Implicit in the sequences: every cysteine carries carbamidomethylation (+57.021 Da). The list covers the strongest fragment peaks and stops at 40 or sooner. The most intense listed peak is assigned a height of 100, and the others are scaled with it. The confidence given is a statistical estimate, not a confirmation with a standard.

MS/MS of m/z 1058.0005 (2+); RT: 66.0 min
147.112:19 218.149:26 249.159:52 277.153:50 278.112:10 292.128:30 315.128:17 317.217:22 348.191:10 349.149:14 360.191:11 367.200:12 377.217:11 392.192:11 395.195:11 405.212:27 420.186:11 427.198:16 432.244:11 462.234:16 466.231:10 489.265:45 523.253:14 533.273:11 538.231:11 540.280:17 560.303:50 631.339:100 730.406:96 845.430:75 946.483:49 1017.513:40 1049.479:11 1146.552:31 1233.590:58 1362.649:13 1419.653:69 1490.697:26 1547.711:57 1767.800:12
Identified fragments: 147.11 is y(1)+, 218.15 is y(2)+, 317.22 is y(3)+, 432.24 is y(4)+, 489.27 is y(5)+, 560.30 is y(6)+, 631.34 is y(7)+, 730.41 is y(8)+, 845.43 is y(9)+, 946.48 is y(10)+, 1017.51 is y(11)+, 1146.55 is y(12)+, 1233.59 is y(13)+, 1419.65 is y(15)+, 1490.70 is y(16)+, 1547.71 is y(17)+, 1767.80 is y(19)+, 277.15 is b(2)+, 348.19 is b(3)+, 405.21 is b(4)+, 249.16 is a(2)+, 377.22 is a(4)+, 1049.48 is prec-NH3++, 278.11 is int(GYG), 292.13 is int(YAG), 315.13 is int(GAGE), 349.15 is int(AGYG)
Proposed sequence: LYAGYGAGESEATN(+0.98)VAAGDVAK
Probability: 99%
Explained intensity: 86%; Cleavages seen: 19 of 21; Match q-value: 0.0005; Precursor neutral mass: 2113.986 Da; Order not shown by the fragments: L1-Y2, G8-E9

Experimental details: Digestion of the proteins employed trypsin. Instrument: Q Exactive Plus; fragmentation: HCD.